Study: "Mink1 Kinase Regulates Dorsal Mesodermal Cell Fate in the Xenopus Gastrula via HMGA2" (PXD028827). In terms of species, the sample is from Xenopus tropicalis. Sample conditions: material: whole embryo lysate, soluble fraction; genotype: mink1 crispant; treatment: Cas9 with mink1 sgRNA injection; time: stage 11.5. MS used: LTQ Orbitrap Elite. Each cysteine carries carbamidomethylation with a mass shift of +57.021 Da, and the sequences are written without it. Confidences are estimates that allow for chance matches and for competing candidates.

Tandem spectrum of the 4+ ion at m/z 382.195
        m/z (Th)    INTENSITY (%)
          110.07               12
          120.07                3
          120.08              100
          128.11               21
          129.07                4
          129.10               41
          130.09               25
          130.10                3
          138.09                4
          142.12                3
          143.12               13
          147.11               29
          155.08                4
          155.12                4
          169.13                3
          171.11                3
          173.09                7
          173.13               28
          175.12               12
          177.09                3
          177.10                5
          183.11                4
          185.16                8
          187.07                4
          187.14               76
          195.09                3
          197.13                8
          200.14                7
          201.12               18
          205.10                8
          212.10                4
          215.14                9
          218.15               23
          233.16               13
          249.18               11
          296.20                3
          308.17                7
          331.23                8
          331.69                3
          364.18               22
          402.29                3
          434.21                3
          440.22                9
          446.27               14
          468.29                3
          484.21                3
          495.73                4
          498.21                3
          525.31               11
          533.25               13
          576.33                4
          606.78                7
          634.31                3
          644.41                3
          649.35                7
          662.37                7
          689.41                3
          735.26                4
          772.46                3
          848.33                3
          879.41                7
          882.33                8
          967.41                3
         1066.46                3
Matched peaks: 147.11: y1 +K, 218.15: y2 +A, 331.23: y3 +L, 468.29: y4 +H, 525.31: y5 +G, 662.37: y6 +H, 331.69: y6 2+, 440.22: y8 2+ +GC, 533.25: y10 2+ +GE, 606.78: y11 2+ +F, 201.12: b2 +VT, 129.10: y1-H2O, 130.09: y1-NH3, 200.14: y2-H2O, 495.73: y9-H2O 2+, 183.11: b2-H2O, 296.20: b3-H2O, 173.13: a2, 177.10: int FG-CO, 187.07: int GE, 187.14: int TI-CO, 195.09: int HG, 197.13: int TI-H2O, 205.10: int FG, 215.14: int TI, 308.17: int GHL, 110.07: Imm-H, 120.08: Imm-F
Possible peptides:
#1 VTIFGEGCHGHLAK: very high
Theoretical neutral mass: 1524.7507 Da
Share of listed intensity explained: 68%
Bonds covered: 10 of 13